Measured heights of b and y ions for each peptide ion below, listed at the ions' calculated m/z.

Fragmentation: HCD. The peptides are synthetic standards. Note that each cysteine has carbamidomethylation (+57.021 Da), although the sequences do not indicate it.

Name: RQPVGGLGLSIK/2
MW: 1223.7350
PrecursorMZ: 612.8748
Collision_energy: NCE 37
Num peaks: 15
147.113 999 y1
260.197 320 y2
285.167 160 b2
347.229 280 y3
383.222 200 b8^2+
481.288 130 b4
483.280 60 b10^2+
517.334 50 y5
595.331 340 b6
708.415 270 b7
765.437 979 b8
878.521 320 b9
940.583 50 y10
965.553 639 b10
1078.637 120 b11

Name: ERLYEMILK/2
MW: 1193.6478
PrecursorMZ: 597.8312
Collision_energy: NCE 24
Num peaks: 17
147.113 490 y1
260.197 519 y2
286.151 40 b2
373.281 70 y3
411.694 70 b6^2+
468.236 130 b7^2+
504.321 190 y4
524.778 90 b8^2+
533.310 669 y8^2+
562.298 20 b4
633.364 30 y5
691.341 250 b5
796.427 40 y6
822.381 360 b6
909.511 80 y7
935.466 999 b7
1048.550 739 b8

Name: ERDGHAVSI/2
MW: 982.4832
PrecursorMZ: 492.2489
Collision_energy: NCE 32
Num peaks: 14
110.071 10 imm(H)
132.102 50 y1
219.134 210 y2
298.133 849 b5^2+
318.202 20 y3
333.651 999 b6^2+
383.186 260 b7^2+
401.178 20 b3
426.702 150 b8^2+
458.199 20 b4
595.258 270 b5
666.295 330 b6
765.364 120 b7
852.396 20 b8

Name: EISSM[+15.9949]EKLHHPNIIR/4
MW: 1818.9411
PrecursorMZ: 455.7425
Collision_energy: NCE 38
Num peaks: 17
175.119 170 y1
288.203 60 y2
306.695 230 y5^2+
375.224 110 y6^2+
401.287 80 y3
443.754 80 y7^2+
497.601 20 y12^3+
500.296 50 y8^2+
515.330 220 y4
526.612 40 y13^3+
564.343 70 y9^2+
612.383 999 y5
628.865 50 y10^2+
702.382 30 y11^2+
749.442 160 y6
886.501 80 y7
999.585 10 y8

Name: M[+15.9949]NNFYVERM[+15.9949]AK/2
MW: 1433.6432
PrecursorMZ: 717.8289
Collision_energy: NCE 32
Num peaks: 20
147.113 208 y1
218.150 135 y2
262.086 999 b2
365.185 83 y3
376.129 739 b3
456.734 62 y7^2+
521.286 343 y4
523.197 541 b4
530.268 114 y8^2+
535.740 73 b8^2+
587.290 219 y9^2+
644.311 156 y10^2+
650.329 593 y5
749.397 645 y6
785.329 42 b6
912.461 916 y7
1059.529 448 y8
1070.472 52 b8
1173.572 291 y9
1287.615 62 y10

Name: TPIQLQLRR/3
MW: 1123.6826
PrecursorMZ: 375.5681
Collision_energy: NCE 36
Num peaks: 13
175.119 569 y1
199.108 60 b2
286.685 40 y4^2+
331.220 30 y2
343.227 170 y5^2+
407.256 749 y6^2+
444.304 40 y3
463.798 999 y7^2+
512.325 230 y8^2+
572.363 80 y4
685.447 100 y5
813.505 60 y6
926.589 10 y7

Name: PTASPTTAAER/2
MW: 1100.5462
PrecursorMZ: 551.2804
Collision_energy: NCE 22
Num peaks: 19
175.119 50 y1
199.108 460 b2
270.145 200 b3
357.177 619 b4
373.196 70 y7^2+
375.199 20 y3
416.712 20 y8^2+
446.236 30 y4
452.230 20 y9^2+
454.230 30 b5
502.754 60 y10^2+
547.283 40 y5
648.331 40 y6
727.362 20 b8
745.384 999 y7
832.416 410 y8
903.453 769 y9
927.442 20 b10
1004.501 260 y10

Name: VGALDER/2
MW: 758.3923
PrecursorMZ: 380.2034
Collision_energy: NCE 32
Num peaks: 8
157.097 230 b2
175.119 190 y1
228.134 60 b3
304.162 340 y2
419.188 190 y3
532.273 180 y4
603.310 230 y5
660.331 999 y6

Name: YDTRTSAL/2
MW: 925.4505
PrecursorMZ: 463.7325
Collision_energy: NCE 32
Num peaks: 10
132.102 490 y1
203.139 120 y2
279.098 150 b2
536.246 60 b4
547.320 110 y5
637.294 50 b5
648.367 999 y6
724.326 250 b6
763.394 959 y7
795.363 410 b7

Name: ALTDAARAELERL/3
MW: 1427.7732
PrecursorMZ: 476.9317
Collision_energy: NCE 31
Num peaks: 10
132.102 20 y1
185.128 110 b2
288.203 20 y2
479.277 40 y8^2+
514.796 260 y9^2+
530.330 20 y4
572.309 240 y10^2+
622.833 999 y11^2+
679.375 50 y12^2+
730.409 20 y6

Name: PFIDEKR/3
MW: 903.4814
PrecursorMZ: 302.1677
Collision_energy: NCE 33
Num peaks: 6
175.119 999 y1
245.128 350 b2
303.214 539 y2
432.257 420 y3
547.283 729 y4
660.367 230 y5

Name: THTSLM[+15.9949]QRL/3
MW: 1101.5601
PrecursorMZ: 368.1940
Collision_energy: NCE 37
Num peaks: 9
132.102 70 y1
239.114 999 b2
288.203 150 y2
340.162 210 b3
382.210 30 y6^2+
416.262 450 y3
427.194 180 b4
540.278 30 b5
563.297 110 y4

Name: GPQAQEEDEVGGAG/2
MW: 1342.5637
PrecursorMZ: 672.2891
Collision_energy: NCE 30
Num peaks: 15
147.076 859 y2
155.081 80 b2
204.098 310 y3
261.119 609 y4
283.140 220 b3
354.177 410 b4
360.188 180 y5
482.236 529 b5
489.230 120 y6
611.278 200 b6
740.321 200 b7
855.348 180 b8
984.391 999 b9
1083.459 200 b10
1197.502 230 b12